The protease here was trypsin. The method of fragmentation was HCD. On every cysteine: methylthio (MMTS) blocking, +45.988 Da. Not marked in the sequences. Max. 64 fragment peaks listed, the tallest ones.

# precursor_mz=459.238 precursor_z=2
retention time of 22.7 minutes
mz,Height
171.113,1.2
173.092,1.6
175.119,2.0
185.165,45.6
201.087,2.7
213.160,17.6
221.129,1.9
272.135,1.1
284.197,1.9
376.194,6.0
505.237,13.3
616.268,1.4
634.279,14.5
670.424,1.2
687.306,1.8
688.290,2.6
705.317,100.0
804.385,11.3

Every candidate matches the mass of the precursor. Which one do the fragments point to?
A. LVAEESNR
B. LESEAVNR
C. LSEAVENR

A

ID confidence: near certain, 99%
Fragment annotation: 175.12: y_1 | 376.19: y_3 | 505.24: y_4 | 634.28: y_5 | 705.32: y_6 | 804.39: y_7 | 213.16: b_2 | 284.20: b_3 | 272.14: y_2-NH3 | 616.27: y_5-H2O | 687.31: y_6-H2O | 688.29: y_6-NH3 | 185.17: a_2 | 171.11: int(VA) | 173.09: int(AE-CO) | 201.09: int(AE)